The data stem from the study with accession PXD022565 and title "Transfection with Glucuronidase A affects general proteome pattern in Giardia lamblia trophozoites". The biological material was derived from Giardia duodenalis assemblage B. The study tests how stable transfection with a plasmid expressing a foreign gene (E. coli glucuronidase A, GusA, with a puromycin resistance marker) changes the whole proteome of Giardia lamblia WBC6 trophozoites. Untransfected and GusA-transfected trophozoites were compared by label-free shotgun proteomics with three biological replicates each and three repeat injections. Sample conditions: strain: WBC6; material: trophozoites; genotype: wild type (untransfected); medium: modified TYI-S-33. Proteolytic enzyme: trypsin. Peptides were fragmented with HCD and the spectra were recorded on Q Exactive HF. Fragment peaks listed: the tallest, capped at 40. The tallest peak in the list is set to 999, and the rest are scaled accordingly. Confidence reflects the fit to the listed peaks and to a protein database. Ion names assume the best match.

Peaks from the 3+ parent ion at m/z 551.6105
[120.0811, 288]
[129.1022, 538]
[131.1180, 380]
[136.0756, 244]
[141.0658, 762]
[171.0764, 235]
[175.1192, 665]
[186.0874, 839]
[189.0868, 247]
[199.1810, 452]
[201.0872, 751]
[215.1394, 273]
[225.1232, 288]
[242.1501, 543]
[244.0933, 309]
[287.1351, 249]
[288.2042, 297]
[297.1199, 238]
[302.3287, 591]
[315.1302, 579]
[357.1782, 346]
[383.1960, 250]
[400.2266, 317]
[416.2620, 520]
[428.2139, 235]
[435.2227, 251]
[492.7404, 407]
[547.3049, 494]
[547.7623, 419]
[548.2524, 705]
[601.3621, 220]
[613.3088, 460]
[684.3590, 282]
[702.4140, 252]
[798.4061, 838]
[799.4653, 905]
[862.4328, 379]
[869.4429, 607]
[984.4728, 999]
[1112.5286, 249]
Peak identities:
  175.1192 y(1)
  288.2042 y(2)
  416.2620 y(4)
  547.3049 y(5)
  684.3590 y(6)
  798.4061 y(8)
  869.4429 y(9)
  435.2227 y(9)^2
  984.4728 y(10)
  492.7404 y(10)^2
  1112.5286 y(11)
  613.3088 y(12)^2
  186.0874 b(3)
  315.1302 b(4)
  428.2139 b(5)
  547.7623 y(11)-H2O^2
  548.2524 y(11)-NH3^2
  297.1199 b(4)-H2O
  287.1351 a(4)
  201.0872 internal AE
  242.1501 internal LQ
  244.0933 internal QD
  357.1782 internal LQD
What it could be:
* GGAELLQDAGGHMGALR | confident, 99%
Mods: none
Bond coverage: 12 of 16
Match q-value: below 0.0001
Measured neutral mass: 1651.810 Da
Stretches of unproven order: G1-A3, G14-A15